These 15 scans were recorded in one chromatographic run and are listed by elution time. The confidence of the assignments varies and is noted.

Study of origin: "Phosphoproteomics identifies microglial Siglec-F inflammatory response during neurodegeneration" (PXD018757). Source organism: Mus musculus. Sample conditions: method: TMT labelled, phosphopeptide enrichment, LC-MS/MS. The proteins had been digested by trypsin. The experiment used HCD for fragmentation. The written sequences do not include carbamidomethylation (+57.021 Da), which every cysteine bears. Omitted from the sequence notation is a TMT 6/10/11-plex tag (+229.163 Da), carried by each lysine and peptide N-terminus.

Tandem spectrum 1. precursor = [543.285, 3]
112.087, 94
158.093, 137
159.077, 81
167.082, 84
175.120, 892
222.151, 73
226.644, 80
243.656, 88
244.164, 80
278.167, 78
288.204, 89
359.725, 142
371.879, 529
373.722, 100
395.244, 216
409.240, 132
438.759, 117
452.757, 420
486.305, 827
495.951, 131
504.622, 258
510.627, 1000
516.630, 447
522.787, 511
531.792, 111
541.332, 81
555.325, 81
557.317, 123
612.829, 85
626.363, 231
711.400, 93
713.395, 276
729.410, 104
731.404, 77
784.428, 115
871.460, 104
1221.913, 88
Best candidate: RTATSASAS[Phospho]PTLR
Est. probability: 0.99
Formula: C61[13C]4H116N20[15N]O25P
Bonds covered: 7 of 12
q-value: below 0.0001
Observed mass: 1626.833 Da
Annotation: 112.087 (imm R-NH3) | 158.093 (y1-NH3) | 159.077 (int SA) | 175.120 (y1) | 243.656 (y4(2+)) | 244.164 (b2(2+)) | 278.167 (y5-H3PO4(2+)) | 288.204 (y2) | 373.722 (b5(2+)) | 409.240 (b6(2+)) | 452.757 (b7(2+)) | 486.305 (y4) | 510.627 (p-H3PO4(3+)) | 522.787 (b9-H3PO4(2+)) | 541.332 (b3-NH3) | 555.325 (y5-H3PO4) | 626.363 (y6-H3PO4) | 713.395 (y7-H3PO4) | 729.410 (b5-NH3) | 784.428 (y8-H3PO4) | 871.460 (y9-H3PO4)

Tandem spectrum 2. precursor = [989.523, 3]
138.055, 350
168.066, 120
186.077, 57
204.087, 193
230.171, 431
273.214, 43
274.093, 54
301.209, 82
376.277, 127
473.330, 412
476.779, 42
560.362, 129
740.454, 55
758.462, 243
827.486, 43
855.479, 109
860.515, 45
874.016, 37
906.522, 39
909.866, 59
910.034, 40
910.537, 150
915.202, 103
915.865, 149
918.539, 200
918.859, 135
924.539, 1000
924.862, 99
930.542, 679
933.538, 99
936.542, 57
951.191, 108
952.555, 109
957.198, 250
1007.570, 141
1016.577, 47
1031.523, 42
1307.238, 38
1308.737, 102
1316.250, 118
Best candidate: AQGQIRS[Phospho]PTKTHTPS[Phospho]PTSPK
Est. probability: 0.85
Close rivals: anything else (0.15)
Formula: C114[13C]12H213N32[15N]3O42P2
Bonds covered: 5 of 19
Observed mass: 2965.547 Da
Annotation: 230.171 (intact tag) | 273.214 (a1) | 301.209 (b1) | 376.277 (y1) | 473.330 (y2) | 476.779 (b7-H3PO4(2+)) | 560.362 (y3) | 740.454 (y5-H2O) | 758.462 (y5) | 827.486 (y6-H3PO4) | 910.034 (y13-H3PO4(2+)) | 924.539 (y7-H3PO4) | 952.555 (b7-H3PO4)

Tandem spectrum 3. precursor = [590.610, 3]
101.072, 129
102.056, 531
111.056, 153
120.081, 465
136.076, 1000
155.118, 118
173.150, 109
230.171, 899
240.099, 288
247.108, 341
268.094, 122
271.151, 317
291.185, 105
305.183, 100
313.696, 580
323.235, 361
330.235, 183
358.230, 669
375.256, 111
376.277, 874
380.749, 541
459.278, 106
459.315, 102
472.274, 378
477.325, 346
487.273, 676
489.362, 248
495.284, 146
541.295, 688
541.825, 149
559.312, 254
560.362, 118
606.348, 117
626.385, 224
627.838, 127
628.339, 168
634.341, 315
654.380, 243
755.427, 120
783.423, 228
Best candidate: QEFS[Phospho]SEEM[Oxidation]TK
Est. probability: 0.55
Close rivals: QEFSS[Phospho]EEM[Oxidation]TK (0.35)
Too few site-determining ions to place the modification firmly.
Observed mass: 1768.808 Da
Annotation (top candidate): 101.072 (imm Q) | 102.056 (imm E) | 120.081 (imm F) | 230.171 (intact tag) | 330.235 (a1) | 358.230 (b1) | 376.277 (y1) | 459.278 (a2) | 459.315 (y2-H2O) | 477.325 (y2) | 487.273 (b2) | 560.362 (y3-CH4SO) | 606.348 (a3) | 634.341 (b3)

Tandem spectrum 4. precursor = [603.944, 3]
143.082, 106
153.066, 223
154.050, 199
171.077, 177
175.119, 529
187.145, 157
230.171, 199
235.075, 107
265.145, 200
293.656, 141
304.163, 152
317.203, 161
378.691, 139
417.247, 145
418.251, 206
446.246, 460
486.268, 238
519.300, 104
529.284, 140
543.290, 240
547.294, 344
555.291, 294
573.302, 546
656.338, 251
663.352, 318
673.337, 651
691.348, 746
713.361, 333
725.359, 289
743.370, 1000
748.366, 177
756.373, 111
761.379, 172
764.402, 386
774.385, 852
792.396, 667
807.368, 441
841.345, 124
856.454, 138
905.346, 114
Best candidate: SETGSTISM[Oxidation]SS[Phospho]LER
Est. probability: 0.95
Close rivals: SETGSTISM[Oxidation]S[Phospho]SLER (0.05)
Too few site-determining ions to place the modification firmly.
Formula: C66[13C]4H122N18[15N]O32PS
Bonds covered: 9 of 13
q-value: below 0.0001
Observed mass: 1808.810 Da
Annotation (top candidate): 175.119 (y1) | 230.171 (intact tag) | 235.075 (int SM[Oxidation]) | 304.163 (y2) | 317.203 (b1) | 417.247 (y3) | 418.251 (a2) | 446.246 (b2) | 486.268 (y4-H3PO4) | 519.300 (a3) | 529.284 (b3-H2O) | 547.294 (b3) | 573.302 (y5-H3PO4) | 663.352 (a5) | 673.337 (b5-H2O) | 691.348 (b5) | 764.402 (a6) | 774.385 (b6-H2O) | 792.396 (b6) | 807.368 (y7-H3PO4) | 841.345 (y7-CH4SO) | 905.346 (y7)

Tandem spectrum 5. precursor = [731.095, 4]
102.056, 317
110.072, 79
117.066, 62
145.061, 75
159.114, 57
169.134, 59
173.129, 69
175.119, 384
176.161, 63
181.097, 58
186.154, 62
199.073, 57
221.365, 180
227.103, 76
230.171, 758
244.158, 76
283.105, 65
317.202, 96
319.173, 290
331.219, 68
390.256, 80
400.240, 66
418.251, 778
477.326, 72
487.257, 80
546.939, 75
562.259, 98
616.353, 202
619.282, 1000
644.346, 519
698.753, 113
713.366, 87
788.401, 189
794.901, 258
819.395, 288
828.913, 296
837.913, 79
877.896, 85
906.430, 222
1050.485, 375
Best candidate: STPESGES[Phospho]DKESVGSSSLGNEGSR
Est. probability: 0.60
Close rivals: STPESGESDKES[Phospho]VGSSSLGNEGSR (0.35)
Too few site-determining ions to place the modification firmly.
Observed mass: 2920.351 Da
Annotation (top candidate): 102.056 (imm E) | 117.066 (int SG-CO) | 145.061 (int SG) | 175.119 (y1) | 227.103 (int PE) | 230.171 (intact tag) | 317.202 (b1) | 319.173 (y3) | 390.256 (a2) | 400.240 (b2-H2O) | 418.251 (b2) | 562.259 (y5) | 616.353 (a4) | 619.282 (y6) | 644.346 (b4) | 713.366 (b5-H2O) | 788.401 (b6) | 819.395 (y8) | 837.913 (b12-H3PO4(2+)) | 877.896 (b12-H2O(2+)) | 906.430 (y9) | 1050.485 (y11)

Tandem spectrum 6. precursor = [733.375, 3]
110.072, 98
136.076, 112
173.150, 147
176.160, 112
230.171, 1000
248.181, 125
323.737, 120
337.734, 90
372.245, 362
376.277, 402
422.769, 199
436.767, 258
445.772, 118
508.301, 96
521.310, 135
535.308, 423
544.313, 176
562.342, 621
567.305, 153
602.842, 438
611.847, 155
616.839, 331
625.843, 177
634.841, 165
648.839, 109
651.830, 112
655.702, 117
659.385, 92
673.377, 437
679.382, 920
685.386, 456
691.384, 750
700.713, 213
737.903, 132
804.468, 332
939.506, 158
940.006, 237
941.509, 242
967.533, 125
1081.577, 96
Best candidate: SKS[Phospho]EM[Oxidation]NYIEGEK
Est. probability: 0.95
Close rivals: S[Phospho]KSEM[Oxidation]NYIEGEK (0.05)
Too few site-determining ions to place the modification firmly.
Formula: C83[13C]12H156N18[15N]3O33PS
Bonds covered: 7 of 11
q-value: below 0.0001
Observed mass: 2197.103 Da
Annotation (top candidate): 136.076 (imm Y) | 230.171 (intact tag) | 337.734 (b2(2+)) | 372.245 (b3-H3PO4(2+)) | 376.277 (y1) | 436.767 (b4-H3PO4(2+)) | 562.342 (y3) | 567.305 (b6-H3PO4(2+)) | 648.839 (b7-H3PO4(2+)) | 673.377 (y4-H2O) | 691.384 (y4) | 700.713 (p-H3PO4(3+)) | 804.468 (y5) | 967.533 (y6) | 1081.577 (y7)

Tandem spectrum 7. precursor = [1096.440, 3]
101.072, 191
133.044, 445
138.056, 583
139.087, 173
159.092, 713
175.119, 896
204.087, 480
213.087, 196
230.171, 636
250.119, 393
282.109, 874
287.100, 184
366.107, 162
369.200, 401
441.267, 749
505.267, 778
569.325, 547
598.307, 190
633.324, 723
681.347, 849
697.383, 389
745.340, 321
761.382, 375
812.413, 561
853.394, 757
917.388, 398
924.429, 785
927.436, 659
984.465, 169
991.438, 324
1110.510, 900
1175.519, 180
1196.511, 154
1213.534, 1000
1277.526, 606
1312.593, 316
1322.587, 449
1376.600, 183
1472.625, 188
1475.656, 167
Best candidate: M[Oxidation]GAQQDDGNDVCPTS[Phospho]PDWAGDM[Oxidation]TQGHR
Est. probability: 0.70
Close rivals: M[Oxidation]GAQQDDGNDVCPT[Phospho]SPDWAGDM[Oxidation]TQGHR (0.20)
Too few site-determining ions to place the modification firmly.
Observed mass: 3286.298 Da
Annotation (top candidate): 101.072 (imm Q) | 133.044 (imm C(cam)) | 159.092 (imm W) | 175.119 (y1) | 230.171 (intact tag) | 287.100 (int DGN) | 366.107 (int PTS[Phospho]) | 369.200 (y3) | 441.267 (b3-CH4SO) | 505.267 (b3) | 569.325 (b4-CH4SO) | 598.307 (y5) | 633.324 (b4) | 681.347 (y6-CH4SO) | 697.383 (b5-CH4SO) | 745.340 (y6) | 761.382 (b5) | 812.413 (b6-CH4SO) | 853.394 (y8-CH4SO) | 917.388 (y8) | 924.429 (y9-CH4SO) | 927.436 (b7-CH4SO) | 984.465 (b8-CH4SO) | 991.438 (b7) | 1110.510 (y10-CH4SO) | 1213.534 (b10-CH4SO) | 1277.526 (b10) | 1312.593 (b11-CH4SO) | 1322.587 (y12-CH4SO) | 1376.600 (b11) | 1472.625 (b12-CH4SO)

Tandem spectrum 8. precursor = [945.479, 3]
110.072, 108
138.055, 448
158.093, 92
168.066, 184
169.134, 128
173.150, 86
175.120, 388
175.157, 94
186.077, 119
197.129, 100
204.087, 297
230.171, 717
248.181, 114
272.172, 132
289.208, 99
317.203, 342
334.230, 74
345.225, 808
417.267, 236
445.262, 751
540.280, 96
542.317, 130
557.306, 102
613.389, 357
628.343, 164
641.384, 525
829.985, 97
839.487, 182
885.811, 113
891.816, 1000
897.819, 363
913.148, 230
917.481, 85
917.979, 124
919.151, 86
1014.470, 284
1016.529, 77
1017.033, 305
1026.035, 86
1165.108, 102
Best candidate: SQPVPTPVM[Oxidation]NKS[Phospho]PCEAPDGLR
Est. probability: 0.95
Formula: C112[13C]8H199N30[15N]2O40PS2
Bonds covered: 10 of 20
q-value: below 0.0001
Observed mass: 2833.415 Da
Annotation: 158.093 (y1-NH3) | 169.134 (int PV-CO) | 175.120 (y1) | 197.129 (int PV) | 230.171 (intact tag) | 289.208 (a1) | 317.203 (b1) | 345.225 (y3) | 417.267 (a2) | 445.262 (b2) | 540.280 (y5-NH3) | 542.317 (b3) | 557.306 (y5) | 613.389 (a4) | 628.343 (y6) | 641.384 (b4) | 839.487 (b6) | 1014.470 (y9)

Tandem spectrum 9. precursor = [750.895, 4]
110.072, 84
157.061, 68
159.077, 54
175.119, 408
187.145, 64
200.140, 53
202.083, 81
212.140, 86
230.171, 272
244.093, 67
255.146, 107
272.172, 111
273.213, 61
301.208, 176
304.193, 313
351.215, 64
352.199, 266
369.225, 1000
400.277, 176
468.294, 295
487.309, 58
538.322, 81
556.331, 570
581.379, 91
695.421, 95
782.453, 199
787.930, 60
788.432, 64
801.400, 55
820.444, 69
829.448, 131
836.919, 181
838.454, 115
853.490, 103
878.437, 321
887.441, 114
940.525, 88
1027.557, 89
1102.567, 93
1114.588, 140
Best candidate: AVSS[Phospho]PPTSPRPGSAATISSSASNIVPPR
Est. probability: 0.90
Close rivals: AVSSPPTS[Phospho]PRPGSAATISSSASNIVPPR (0.05)
Too few site-determining ions to place the modification firmly.
Formula: C122[13C]4H212N36[15N]O45P
Bonds covered: 17 of 27
Observed mass: 2999.551 Da
Annotation (top candidate): 159.077 (int SA) | 175.119 (y1) | 202.083 (int SN) | 230.171 (intact tag) | 255.146 (y2-NH3) | 272.172 (y2) | 273.213 (a1) | 301.208 (b1) | 351.215 (y3-H2O) | 352.199 (y3-NH3) | 369.225 (y3) | 400.277 (b2) | 468.294 (y4) | 487.309 (b3) | 556.331 (b4-H3PO4) | 581.379 (y5) | 695.421 (y6) | 782.453 (y7) | 787.930 (b15-H3PO4(2+)) | 788.432 (b15-H3PO4(2+) M+1) | 801.400 (b14(2+)) | 836.919 (b15(2+)) | 838.454 (b16-H3PO4(2+)) | 853.490 (y8) | 878.437 (b16-H2O(2+)) | 887.441 (b16(2+)) | 940.525 (y9) | 1027.557 (y10) | 1114.588 (y11)

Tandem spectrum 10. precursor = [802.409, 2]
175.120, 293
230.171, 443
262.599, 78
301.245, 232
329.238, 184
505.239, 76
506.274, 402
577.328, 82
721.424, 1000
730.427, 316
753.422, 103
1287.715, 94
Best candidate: VTM[Oxidation]ILQS[Phospho]PSFR
Est. probability: 0.90
Formula: C65[13C]4H116N16[15N]O22PS
Bonds covered: 4 of 10
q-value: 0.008
Observed mass: 1602.803 Da
Annotation: 175.120 (y1) | 230.171 (intact tag) | 301.245 (a1) | 329.238 (b1) | 505.239 (y8-H2O(2+)) | 506.274 (y4) | 577.328 (b3) | 753.422 (p-H3PO4(2+))

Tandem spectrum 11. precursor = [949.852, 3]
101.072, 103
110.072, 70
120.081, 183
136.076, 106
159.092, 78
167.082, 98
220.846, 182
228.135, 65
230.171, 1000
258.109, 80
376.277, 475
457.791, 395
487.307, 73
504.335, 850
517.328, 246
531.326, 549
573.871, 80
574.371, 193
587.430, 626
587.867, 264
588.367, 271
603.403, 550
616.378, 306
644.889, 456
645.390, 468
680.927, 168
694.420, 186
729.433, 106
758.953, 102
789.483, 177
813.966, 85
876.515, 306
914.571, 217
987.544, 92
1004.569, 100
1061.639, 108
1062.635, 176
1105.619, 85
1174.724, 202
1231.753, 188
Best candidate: KPTEFIGGVSS[Phospho]TTQSWVQK
Est. probability: 0.40
Close rivals: KPTEFIGGVS[Phospho]STTQSWVQK (0.30); KPTEFIGGVSST[Phospho]TQSWVQK (0.25)
Too few site-determining ions to place the modification firmly.
Observed mass: 2846.534 Da
Annotation (top candidate): 101.072 (imm Q) | 120.081 (imm F) | 159.092 (imm W) | 228.135 (int VQ) | 230.171 (intact tag) | 376.277 (y1) | 457.791 (b4(2+)) | 487.307 (y2-NH3) | 504.335 (y2) | 531.326 (b5(2+)) | 587.430 (b1) | 587.867 (b6(2+)) | 588.367 (b6(2+) M+1) | 603.403 (y3) | 616.378 (b7(2+)) | 644.889 (b8(2+)) | 645.390 (b8(2+) M+1) | 694.420 (b9(2+)) | 729.433 (b10-NH3(2+)) | 789.483 (y4) | 876.515 (y5) | 914.571 (b4) | 987.544 (y6-NH3) | 1004.569 (y6) | 1061.639 (b5) | 1105.619 (y7) | 1174.724 (b6) | 1231.753 (b7)

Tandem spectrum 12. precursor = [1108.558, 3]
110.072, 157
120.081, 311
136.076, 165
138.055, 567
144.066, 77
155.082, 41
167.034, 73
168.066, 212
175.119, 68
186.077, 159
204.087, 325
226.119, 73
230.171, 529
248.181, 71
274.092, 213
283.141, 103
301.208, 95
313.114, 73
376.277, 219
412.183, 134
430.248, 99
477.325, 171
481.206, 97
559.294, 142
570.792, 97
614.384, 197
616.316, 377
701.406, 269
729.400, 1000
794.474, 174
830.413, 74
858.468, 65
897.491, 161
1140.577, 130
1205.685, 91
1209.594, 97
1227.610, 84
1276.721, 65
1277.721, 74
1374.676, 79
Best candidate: AEEGLPANESFLNGNLAGATLS[Phospho]PM[Oxidation]HTK
Est. probability: 0.80
Close rivals: AEEGLPANESFLNGNLAGAT[Phospho]LSPM[Oxidation]HTK (0.15)
Too few site-determining ions to place the modification firmly.
Observed mass: 3322.652 Da
Annotation (top candidate): 110.072 (imm H) | 120.081 (imm F) | 230.171 (intact tag) | 283.141 (int PAN) | 301.208 (b1) | 376.277 (y1) | 412.183 (int PANE) | 430.248 (b2) | 477.325 (y2) | 559.294 (b3) | 614.384 (y3) | 616.316 (b4) | 701.406 (a5) | 729.400 (b5) | 794.474 (y5-CH4SO) | 858.468 (y5) | 897.491 (b7) | 1140.577 (b9) | 1209.594 (b10-H2O) | 1227.610 (b10) | 1374.676 (b11)

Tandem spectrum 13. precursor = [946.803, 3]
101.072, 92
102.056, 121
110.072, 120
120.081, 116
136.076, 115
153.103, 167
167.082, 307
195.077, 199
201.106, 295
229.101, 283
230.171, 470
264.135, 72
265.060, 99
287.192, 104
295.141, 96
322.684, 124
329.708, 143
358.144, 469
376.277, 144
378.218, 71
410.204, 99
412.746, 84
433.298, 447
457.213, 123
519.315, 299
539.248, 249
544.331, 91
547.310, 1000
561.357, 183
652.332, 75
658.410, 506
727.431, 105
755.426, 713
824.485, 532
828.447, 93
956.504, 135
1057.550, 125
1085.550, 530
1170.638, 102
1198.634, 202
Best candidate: GPYPPSQEIPMEVFDPS[Phospho]PQGK
Est. probability: 0.99
Formula: C120[13C]8H195N26[15N]2O40PS
Bonds covered: 10 of 20
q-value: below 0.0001
Observed mass: 2837.387 Da
Annotation: 101.072 (imm Q) | 102.056 (imm E) | 120.081 (imm F) | 136.076 (imm Y) | 201.106 (int PM-CO) | 229.101 (int PM) | 230.171 (intact tag) | 265.060 (int PS[Phospho]) | 287.192 (b1) | 329.708 (y4(2+)) | 358.144 (int PME) | 376.277 (y1) | 410.204 (int PPSQ) | 412.746 (y6-H3PO4(2+)) | 433.298 (y2) | 457.213 (int PMEV) | 519.315 (a3) | 539.248 (int PPSQE) | 544.331 (y3-NH3) | 547.310 (b3) | 561.357 (y3) | 652.332 (int PPSQEI) | 658.410 (y4) | 727.431 (y5-H3PO4) | 824.485 (y6-H3PO4) | 828.447 (b6) | 956.504 (b7) | 1057.550 (a8) | 1085.550 (b8) | 1170.638 (a9) | 1198.634 (b9)

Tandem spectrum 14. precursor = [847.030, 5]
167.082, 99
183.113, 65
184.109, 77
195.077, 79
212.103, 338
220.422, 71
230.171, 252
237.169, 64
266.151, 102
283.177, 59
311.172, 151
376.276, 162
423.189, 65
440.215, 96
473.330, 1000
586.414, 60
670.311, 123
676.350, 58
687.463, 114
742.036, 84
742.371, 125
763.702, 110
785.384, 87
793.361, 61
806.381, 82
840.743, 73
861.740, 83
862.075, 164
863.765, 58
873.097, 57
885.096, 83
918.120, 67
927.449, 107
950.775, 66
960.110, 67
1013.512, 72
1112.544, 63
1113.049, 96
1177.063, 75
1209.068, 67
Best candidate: GHREEEQEDLTKDM[Oxidation]DEPS[Phospho]PVPNVEEVTLPK
Est. probability: 0.60
Close rivals: anything else (0.40)
Observed mass: 4230.114 Da
Annotation: 230.171 (intact tag) | 237.169 (y2(2+)) | 311.172 (int VPN) | 376.276 (y1) | 440.215 (int PNVE) | 473.330 (y2) | 586.414 (y3) | 670.311 (b9(2+)) | 687.463 (y4) | 806.381 (b16(3+)) | 1013.512 (b13(2+)) | 1209.068 (b16(2+))

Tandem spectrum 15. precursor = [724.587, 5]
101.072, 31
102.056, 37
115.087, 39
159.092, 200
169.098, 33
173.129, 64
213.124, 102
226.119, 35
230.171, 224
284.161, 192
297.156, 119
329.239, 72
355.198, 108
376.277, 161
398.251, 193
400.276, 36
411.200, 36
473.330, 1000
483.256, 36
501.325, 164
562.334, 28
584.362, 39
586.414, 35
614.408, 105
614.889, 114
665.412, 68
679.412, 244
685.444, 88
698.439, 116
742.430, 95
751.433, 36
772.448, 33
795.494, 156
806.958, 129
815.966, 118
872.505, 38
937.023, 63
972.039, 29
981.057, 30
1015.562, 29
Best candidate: VATLAEGKEWSLESS[Phospho]PAQNWTPPQPK
Est. probability: 0.50
Close rivals: VATLAEGKEWSLESSPAQNWT[Phospho]PPQPK (0.35); VATLAEGKEWSLES[Phospho]SPAQNWTPPQPK (0.10)
Too few site-determining ions to place the modification firmly.
Observed mass: 3617.899 Da
Annotation (top candidate): 101.072 (imm Q) | 102.056 (imm E) | 159.092 (imm W) | 169.098 (int PA) | 226.119 (int PQ) | 230.171 (intact tag) | 297.156 (int PAQ) | 329.239 (b1) | 376.277 (y1) | 398.251 (y5(2+)) | 400.276 (b2) | 411.200 (int PAQN) | 473.330 (y2) | 501.325 (b3) | 584.362 (y3-NH3) | 586.414 (a4) | 614.408 (b4) | 614.889 (b8(2+)) | 679.412 (b9(2+)) | 685.444 (b5) | 698.439 (y4) | 772.448 (b10(2+)) | 795.494 (y5) | 806.958 (b11-H2O(2+)) | 815.966 (b11(2+)) | 872.505 (b12(2+)) | 937.023 (b13(2+)) | 972.039 (b14-NH3(2+))